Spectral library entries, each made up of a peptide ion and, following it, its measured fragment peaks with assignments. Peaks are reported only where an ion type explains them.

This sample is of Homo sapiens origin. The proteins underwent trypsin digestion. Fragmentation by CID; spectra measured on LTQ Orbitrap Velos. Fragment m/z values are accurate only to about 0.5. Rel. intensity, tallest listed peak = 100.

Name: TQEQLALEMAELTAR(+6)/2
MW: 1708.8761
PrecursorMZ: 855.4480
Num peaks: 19
470.28 100 b4-NH3
471.38 26 b4-NH3 iso1
487.28 42 b4
583.36 41 b5-NH3
600.30 89 b5
653.32 70 b6-H2O
766.39 75 b7-H2O
784.41 72 b7
885.42 45 a8
895.57 27 b8-H2O
913.47 64 b8
914.53 44 b8 iso1
926.51 35 y8
1097.52 33 b10-H2O
1244.52 58 b11
1245.58 55 b11 iso1
1357.69 54 b12
1358.58 45 b12 iso1
1458.62 25 b13
Reliability: almost certain

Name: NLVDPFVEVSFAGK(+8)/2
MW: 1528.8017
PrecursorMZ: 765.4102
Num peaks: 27
228.16 6 b2
310.16 3 b3-NH3
327.23 27 b3
425.11 3 b4-NH3
430.31 6 y4
442.23 11 b4
517.20 10 y5
518.15 4 y5 iso1
544.67 16 y10++
616.34 6 y6
669.27 2 b6-NH3
727.40 12 y7-H2O
785.42 7 b7
786.34 3 b7 iso1
844.31 14 y8
845.35 6 y8 iso1
914.41 3 b8
991.51 8 y9
996.55 2 b9-NH3
1013.46 7 b9
1014.51 3 b9 iso1
1088.47 71 y10
1089.43 41 y10 iso1
1203.53 100 y11
1204.53 56 y11 iso1
1302.54 55 y12
1303.58 46 y12 iso1
Reliability: almost certain

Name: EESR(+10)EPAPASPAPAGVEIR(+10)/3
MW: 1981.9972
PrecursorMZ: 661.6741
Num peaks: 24
298.26 12 y2
376.39 44 y7++
460.37 36 y9++
489.18 11 b9++
532.79 29 b10++
539.48 11 y11++
581.32 11 b11++
583.27 29 y5
584.31 11 y5 iso1
587.65 33 y12++
623.36 14 y13++
751.43 100 y7
752.41 47 y7 iso1
791.36 46 b7-H2O
792.45 12 b7-H2O iso1
809.38 36 b7
810.36 16 b7 iso1
822.47 24 y8
919.48 46 y9
920.46 23 y9 iso1
977.40 26 b9
1006.46 12 y10
1064.41 28 b10
1065.48 18 b10 iso1
Reliability: almost certain